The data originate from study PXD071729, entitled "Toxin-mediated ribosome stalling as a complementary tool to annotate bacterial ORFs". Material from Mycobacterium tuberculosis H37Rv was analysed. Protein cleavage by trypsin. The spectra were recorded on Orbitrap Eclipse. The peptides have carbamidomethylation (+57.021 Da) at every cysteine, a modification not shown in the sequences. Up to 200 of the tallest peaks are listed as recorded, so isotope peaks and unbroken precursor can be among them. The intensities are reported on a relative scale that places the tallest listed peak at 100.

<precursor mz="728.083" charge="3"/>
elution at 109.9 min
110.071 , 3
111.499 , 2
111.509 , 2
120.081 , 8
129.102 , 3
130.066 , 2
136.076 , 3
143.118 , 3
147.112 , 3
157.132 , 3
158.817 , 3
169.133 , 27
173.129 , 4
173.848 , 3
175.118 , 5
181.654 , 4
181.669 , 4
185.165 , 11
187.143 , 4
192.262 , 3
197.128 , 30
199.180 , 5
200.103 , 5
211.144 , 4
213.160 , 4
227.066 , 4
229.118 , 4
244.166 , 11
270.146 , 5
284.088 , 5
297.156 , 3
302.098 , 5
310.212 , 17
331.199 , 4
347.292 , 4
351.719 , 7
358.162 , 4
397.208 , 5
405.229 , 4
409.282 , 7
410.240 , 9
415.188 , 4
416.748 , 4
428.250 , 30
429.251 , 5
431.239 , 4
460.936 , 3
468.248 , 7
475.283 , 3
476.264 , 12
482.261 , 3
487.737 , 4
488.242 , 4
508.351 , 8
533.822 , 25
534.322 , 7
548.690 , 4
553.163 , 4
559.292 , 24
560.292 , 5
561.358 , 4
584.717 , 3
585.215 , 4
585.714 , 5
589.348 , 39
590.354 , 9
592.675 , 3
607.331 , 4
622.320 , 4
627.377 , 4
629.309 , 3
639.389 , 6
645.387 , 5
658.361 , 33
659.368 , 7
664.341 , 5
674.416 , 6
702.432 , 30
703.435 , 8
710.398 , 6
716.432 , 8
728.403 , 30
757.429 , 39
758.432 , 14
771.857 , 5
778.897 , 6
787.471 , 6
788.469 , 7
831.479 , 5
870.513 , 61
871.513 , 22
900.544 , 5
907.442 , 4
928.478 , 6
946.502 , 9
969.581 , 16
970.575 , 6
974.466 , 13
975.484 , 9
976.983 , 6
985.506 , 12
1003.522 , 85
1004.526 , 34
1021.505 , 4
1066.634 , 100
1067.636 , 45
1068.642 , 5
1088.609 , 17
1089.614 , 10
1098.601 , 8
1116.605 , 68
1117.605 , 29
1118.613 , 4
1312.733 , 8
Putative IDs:
#1 HGPIALIEDGLPVIVVMPSPK, 0.99
Modifications: none; Monoisotopic mass: 2181.2231 Da; Explained intensity: 77%; Bond coverage: 17 of 20; Taxon: Mycobacterium tuberculosis; Observed mass: 2181.227 Da
Peak labels: immonium H 110.071, y1-H2O 129.102, y1 147.112, internal PV-CO 169.133, internal VI-CO 185.165, internal PV 197.128, internal PI 211.144, internal VI 213.160, y2 244.166, internal EDG-H2O 284.088, internal EDG 302.098, internal LPV 310.212, y3 331.199, b7++ 351.719, internal IED 358.162, b4 405.229, internal PVIV 409.282, y4-H2O 410.240, y4 428.250, y4 13C 429.251, b5 476.264, internal PIALI 508.351, y10++ 533.822, y10++ 13C 534.322, y5 559.292, y5 13C 560.292, b6 589.348, b6 13C 590.354, b12++ 607.331, internal PVIVVM 639.389, y6 658.361, y6 13C 659.368, b7 702.432, b7 13C 703.435, y7 757.429, y7 13C 758.432, b8 831.479, y8 870.513, y8 13C 871.513, b9 946.502, y9 969.581, y9 13C 970.575, b10-H2O 985.506, b10 1003.522, b10 13C 1004.526, y10 1066.634, y10 13C 1067.636, y10 13C2 1068.642, a11 1088.609, a11 13C 1089.614, b11-H2O 1098.601, b11 1116.605, b11 13C 1117.605, b11 13C2 1118.613, b13 1312.733